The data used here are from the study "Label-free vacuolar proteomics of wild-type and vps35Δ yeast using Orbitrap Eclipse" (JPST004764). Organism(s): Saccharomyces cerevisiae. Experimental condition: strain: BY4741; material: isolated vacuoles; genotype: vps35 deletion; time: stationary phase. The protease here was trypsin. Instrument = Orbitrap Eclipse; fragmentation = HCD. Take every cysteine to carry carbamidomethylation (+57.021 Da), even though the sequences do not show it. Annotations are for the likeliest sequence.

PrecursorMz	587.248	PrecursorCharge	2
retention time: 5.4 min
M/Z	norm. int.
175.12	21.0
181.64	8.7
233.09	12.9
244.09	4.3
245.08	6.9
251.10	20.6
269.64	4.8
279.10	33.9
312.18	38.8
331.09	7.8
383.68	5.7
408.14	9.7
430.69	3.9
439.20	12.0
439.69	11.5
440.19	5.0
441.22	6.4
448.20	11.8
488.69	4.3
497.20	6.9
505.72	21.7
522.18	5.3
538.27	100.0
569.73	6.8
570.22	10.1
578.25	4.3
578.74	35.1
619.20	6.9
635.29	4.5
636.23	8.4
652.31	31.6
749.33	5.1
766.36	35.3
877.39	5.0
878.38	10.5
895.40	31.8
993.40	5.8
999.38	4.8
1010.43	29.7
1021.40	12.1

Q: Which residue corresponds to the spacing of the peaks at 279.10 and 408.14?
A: A residue mass of 129.04, that of glutamate (E), matches the observed gap of 129.04.

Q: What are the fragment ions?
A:
175.12: y1
312.18: y2
441.22: y3
538.27: y4
269.64: y4²⁺
652.31: y5
766.36: y6
383.68: y6²⁺
895.40: y7
448.20: y7²⁺
1010.43: y8
505.72: y8²⁺
279.10: b2
408.14: b3
522.18: b4
636.23: b5
999.38: b8
635.29: y5-NH3
749.33: y6-NH3
877.39: y7-H2O
878.38: y7-NH3
439.20: y7-H2O²⁺
439.69: y7-NH3²⁺
993.40: y8-NH3
497.20: y8-NH3²⁺
619.20: b5-NH3
251.10: a2
578.25: p-H2O²⁺
578.74: p-NH3²⁺
244.09: EN internal
245.08: DE internal

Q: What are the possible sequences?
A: YDENNPEHR [high, 99%]